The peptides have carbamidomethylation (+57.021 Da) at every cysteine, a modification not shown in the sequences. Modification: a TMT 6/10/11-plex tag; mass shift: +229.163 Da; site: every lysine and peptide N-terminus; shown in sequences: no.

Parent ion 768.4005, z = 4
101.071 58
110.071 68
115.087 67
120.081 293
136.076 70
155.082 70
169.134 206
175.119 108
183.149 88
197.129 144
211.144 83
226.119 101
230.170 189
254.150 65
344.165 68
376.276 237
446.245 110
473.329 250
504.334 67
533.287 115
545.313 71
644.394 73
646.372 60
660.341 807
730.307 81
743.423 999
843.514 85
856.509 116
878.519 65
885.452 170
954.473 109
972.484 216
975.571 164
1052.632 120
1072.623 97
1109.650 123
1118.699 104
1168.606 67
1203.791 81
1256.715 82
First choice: TDVDPQSPVM[Oxidation]QEEIFGPVLPIVCVR
Confidence in the match: probable
Formula: C133[13C]4H221N32[15N]O42S2
Organism: Homo sapiens
Residues whose order the peaks leave open: T1-D2, P5-Q6, P8-V9, M10-I14, P17-V18, V22-V24
Fragment matches: 101.071 = imm(Q); 120.081 = imm(F); 155.082 = GP internal; 169.134 = PV-CO internal; 175.119 = y1; 183.149 = LP-CO internal; 197.129 = PV internal; 211.144 = LP internal; 226.119 = PQ internal; 230.170 = cleaved tag; 254.150 = GPV internal; 344.165 = PVM[Oxidation] internal; 446.245 = b2; 533.287 = y4; 545.313 = b3; 646.372 = y5; 660.341 = b4; 730.307 = PVM[Oxidation]QEE internal; 743.423 = y6; 856.509 = y7; 885.452 = b6; 954.473 = b7-H2O; 972.484 = b7; 1052.632 = y9; 1109.650 = y10; 1168.606 = b9; 1256.715 = y11

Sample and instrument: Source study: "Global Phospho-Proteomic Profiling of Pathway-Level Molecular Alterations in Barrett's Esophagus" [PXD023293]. organism=Homo sapiens. Sample conditions: material: esophageal biopsy; multiplexed: Barrett's esophagus, paired adjacent normal and non-Barrett's control biopsies. Enzyme: trypsin. Measured on Q Exactive HF-X. The software merged each recognised isotope cluster into one peak at charge 1.